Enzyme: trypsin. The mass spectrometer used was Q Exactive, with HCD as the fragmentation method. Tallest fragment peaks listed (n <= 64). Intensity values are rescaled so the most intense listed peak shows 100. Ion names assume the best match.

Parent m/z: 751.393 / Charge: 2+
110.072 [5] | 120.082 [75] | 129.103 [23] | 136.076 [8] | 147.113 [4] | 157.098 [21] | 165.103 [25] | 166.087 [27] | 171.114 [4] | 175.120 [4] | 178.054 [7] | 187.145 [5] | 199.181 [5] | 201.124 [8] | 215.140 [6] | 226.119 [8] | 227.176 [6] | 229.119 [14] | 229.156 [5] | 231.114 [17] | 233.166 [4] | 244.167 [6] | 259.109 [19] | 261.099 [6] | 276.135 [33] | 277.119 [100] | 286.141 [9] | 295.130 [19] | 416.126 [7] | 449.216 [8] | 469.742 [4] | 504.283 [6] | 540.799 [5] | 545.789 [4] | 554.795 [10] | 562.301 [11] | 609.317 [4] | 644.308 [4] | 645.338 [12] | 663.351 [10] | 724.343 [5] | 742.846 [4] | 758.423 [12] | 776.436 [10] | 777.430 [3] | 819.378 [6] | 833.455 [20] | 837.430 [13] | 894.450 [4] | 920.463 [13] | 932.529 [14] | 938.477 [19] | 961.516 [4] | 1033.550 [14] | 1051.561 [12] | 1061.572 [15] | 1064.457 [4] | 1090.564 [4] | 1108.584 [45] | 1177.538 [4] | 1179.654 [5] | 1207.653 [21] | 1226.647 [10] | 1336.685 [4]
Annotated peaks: {"166.09": "y_1 +F", "295.13": "y_2 +E", "1226.65": "y_11", "276.14": "b_2 +FQ", "609.32": "b_5 +PVH", "724.34": "b_6 +D", "837.43": "b_7 +L", "938.48": "b_8 +T", "469.74": "b_8(2+)", "1051.56": "b_9 +I", "1108.58": "b_10 +G", "554.80": "b_10(2+)", "1207.65": "b_11 +V", "1336.69": "b_12 +E", "277.12": "y_2-H2O", "259.11": "b_2-NH3", "920.46": "b_8-H2O", "1033.55": "b_9-H2O", "1090.56": "b_10-H2O", "545.79": "b_10-H2O(2+)", "1179.65": "a_11", "129.10": "internal GV-CO", "157.10": "internal GV", "171.11": "internal IG", "187.15": "internal LT-CO", "201.12": "internal DL-CO", "215.14": "internal LT", "226.12": "internal QP", "229.12": "internal DL", "286.14": "internal GVE", "449.22": "internal PVHD", "562.30": "internal PVHDL", "663.35": "internal PVHDLT", "110.07": "H immonium", "120.08": "F immonium"}
Top hit: FQPVHDLTIGVEF
Confidence in the match: 99%
Also possible: -
Mods: none; Calculated monoisotopic mass: 1500.7613 Da; Backbone bonds with an ion: 9 of 12; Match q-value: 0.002; Peptide ends: one end was not made by the enzyme; Order taken from the database: F1-Q2, P3-H5